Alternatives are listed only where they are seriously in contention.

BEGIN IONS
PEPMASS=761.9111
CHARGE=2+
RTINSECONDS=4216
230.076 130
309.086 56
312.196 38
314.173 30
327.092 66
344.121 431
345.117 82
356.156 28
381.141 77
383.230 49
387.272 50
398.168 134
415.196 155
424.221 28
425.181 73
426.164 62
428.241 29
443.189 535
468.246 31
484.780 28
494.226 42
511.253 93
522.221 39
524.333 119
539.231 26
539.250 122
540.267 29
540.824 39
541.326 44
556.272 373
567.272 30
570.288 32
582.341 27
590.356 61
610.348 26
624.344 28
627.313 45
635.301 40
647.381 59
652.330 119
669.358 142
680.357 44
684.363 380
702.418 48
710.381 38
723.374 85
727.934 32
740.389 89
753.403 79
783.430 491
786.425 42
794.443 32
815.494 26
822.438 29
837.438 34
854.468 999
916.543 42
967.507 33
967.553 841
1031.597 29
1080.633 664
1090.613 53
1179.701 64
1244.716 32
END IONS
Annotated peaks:
mz,ion
387.272,y3 +VLR
524.333,y4 +H
854.468,y7 +GVC[Propionamide]
967.553,y8 +L
1080.633,y9 +L
540.824,y9^2+
1179.701,y10 +V
590.356,y10^2+
647.381,y11^2+ +N
230.076,b2 +DN
344.121,b3 +N
443.189,b4 +V
556.272,b5 +L
669.358,b6 +L
837.438,y7-NH3
327.092,b3-NH3
425.181,b4-H2O
426.164,b4-NH3
539.250,b5-NH3
652.330,b6-NH3
415.196,a4
753.403,p-NH3^2+
541.326,y9^2+ 13C
Match: DNNVLLGVC[Propionamide]HVLR
Reliability: 70%
Observed mass: 1521.808 Da

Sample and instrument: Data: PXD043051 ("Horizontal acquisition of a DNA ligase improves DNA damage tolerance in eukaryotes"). Sample organism: Adineta vaga. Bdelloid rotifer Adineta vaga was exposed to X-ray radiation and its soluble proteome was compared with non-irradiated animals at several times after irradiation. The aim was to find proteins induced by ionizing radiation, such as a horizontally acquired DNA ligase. Sample conditions: material: whole animal soluble protein extract. For digestion, trypsin was used. MS/MS acquired on timsTOF Pro.